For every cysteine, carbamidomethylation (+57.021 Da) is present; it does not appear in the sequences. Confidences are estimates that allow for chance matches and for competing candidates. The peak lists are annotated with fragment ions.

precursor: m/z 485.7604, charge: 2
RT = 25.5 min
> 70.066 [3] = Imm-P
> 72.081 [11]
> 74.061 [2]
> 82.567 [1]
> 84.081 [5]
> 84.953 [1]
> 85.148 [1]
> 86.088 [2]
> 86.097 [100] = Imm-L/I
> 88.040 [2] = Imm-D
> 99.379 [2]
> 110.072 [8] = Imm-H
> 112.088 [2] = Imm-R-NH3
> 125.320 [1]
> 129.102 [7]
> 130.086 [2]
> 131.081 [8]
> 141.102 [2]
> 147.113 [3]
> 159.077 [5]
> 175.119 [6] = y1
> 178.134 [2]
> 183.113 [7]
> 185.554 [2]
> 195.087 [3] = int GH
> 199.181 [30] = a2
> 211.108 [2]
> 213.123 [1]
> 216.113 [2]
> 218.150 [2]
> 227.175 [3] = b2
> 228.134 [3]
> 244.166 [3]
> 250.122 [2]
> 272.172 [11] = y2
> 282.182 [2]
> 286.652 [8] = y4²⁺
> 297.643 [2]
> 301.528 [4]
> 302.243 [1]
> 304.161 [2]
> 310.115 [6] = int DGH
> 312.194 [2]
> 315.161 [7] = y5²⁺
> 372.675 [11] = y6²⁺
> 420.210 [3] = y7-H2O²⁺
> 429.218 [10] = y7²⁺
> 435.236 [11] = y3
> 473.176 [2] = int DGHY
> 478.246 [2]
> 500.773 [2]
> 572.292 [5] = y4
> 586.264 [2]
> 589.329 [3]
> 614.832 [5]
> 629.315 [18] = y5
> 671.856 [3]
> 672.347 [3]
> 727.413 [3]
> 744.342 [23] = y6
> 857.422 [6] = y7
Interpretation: ILDGHYPR
Certainty: 0.99
Other contenders: n/a
PTMs: none
Matched intensity: 71%
Backbone bonds with an ion: 7 of 7
Neutral mass: 969.506 Da

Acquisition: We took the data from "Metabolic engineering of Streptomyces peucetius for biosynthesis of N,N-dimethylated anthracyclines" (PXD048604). This one is from Streptomyces peucetius subsp. caesius. The protein sample was treated with trypsin for digestion. Peptides were fragmented with HCD and the spectra were recorded on Q Exactive HF.